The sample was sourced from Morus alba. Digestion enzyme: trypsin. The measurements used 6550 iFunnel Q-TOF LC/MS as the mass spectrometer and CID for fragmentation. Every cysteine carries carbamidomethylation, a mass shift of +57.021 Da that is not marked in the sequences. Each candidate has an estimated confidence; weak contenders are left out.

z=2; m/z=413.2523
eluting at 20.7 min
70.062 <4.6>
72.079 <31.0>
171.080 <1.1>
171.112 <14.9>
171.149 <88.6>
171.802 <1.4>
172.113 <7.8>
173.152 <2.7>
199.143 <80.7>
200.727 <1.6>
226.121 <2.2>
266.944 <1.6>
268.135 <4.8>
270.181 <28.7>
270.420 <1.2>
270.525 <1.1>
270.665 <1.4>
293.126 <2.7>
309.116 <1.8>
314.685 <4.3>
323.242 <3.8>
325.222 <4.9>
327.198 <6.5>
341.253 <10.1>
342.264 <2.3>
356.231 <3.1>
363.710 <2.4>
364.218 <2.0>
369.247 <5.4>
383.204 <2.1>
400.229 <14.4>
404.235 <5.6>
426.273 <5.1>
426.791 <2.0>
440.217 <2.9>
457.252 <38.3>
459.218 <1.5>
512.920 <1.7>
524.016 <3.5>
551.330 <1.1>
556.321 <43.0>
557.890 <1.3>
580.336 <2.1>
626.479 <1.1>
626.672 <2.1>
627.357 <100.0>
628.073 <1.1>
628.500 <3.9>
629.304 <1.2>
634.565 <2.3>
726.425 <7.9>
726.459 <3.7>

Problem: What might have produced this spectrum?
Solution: VVAVGPGAR
Estimated confidence: confident

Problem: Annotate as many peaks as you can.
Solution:
- y_4, 400.229
- y_5, 457.252
- y_6, 556.321
- y_7, 627.357
- y_8, 726.425
- y_8 2+, 363.710
- b_2, 199.143
- b_3, 270.181
- b_4, 369.247
- b_5, 426.273
- b_7, 580.336
- y_4-NH3, 383.204
- y_5-NH3, 440.217
- a_2, 171.149
- a_4, 341.253
- int VA, 171.112
- V immonium, 72.079